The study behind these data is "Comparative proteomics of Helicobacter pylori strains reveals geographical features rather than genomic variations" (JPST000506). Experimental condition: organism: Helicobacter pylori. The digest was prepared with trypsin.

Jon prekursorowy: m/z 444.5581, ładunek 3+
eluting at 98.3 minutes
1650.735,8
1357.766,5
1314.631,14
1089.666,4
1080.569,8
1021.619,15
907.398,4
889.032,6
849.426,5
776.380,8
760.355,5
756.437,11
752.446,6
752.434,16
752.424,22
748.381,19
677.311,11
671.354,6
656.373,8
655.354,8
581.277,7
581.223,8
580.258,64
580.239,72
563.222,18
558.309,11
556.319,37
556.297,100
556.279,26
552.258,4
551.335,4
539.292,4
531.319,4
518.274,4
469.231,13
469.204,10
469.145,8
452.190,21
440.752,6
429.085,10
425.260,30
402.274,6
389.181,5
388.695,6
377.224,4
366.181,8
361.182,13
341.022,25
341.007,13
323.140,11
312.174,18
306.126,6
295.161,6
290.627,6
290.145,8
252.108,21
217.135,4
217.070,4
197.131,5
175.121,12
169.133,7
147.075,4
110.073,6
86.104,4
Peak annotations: y(1) +R = 175.121, y(2) +H = 312.174, y(3) +I = 425.260, y(4) +M = 556.297, y(6) +PV = 752.424, y(7)^2 +Q = 440.752, y(9) +AE = 1080.569, b(2) +NH = 252.108, b(3) +A = 323.140, b(4) +E = 452.190, b(5) +Q = 580.239, b(5)^2 = 290.627, b(6) +P = 677.311, b(7) +V = 776.380, b(7)^2 = 388.695, b(8) +M = 907.398, b(5)-17 = 563.222, immonium H = 110.073
Plausible peptides:
* NHAEQPVMIHR (0.99)
Modified residues: none; Molecular formula: C56H90N20O16S; Calculated mass: 1330.6564 Da; Matched intensity: 45%; Backbone bonds with an ion: 9 of 10; Protein's organism: Helicobacter pylori; Observed mass: 1330.652 Da; Stretches of unproven order: N1-H2